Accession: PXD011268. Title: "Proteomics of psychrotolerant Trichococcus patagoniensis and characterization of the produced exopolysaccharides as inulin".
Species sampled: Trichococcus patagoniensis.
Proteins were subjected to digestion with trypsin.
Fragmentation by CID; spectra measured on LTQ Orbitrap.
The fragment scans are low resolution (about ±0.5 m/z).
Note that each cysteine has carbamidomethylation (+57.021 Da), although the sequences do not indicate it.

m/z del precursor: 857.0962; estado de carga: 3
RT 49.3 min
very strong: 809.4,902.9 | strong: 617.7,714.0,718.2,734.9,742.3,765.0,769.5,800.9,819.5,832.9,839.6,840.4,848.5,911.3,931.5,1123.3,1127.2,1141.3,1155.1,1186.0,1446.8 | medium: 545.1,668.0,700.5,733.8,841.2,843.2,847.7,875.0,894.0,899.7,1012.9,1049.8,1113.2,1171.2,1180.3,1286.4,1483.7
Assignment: YTSILSKYDYIVGDWGYEQLR
P(correct): 90%
PTMs: none | Chemical formula: C120H173N27O36 | Explained intensity: 36% | Bond coverage: 6 of 20 | Species: Trichococcus patagoniensis
Assigned peaks: b15²⁺ = 902.9, b16²⁺ = 931.5, y6 = 765.0, y9 = 1123.3, b14-H2O²⁺ = 800.9, b12 = 1446.8, b19²⁺ = 1141.3, b10²⁺ = 617.7, y4 = 545.1, y11²⁺ = 668.0, b17²⁺ = 1012.9, b15-H2O²⁺ = 894.0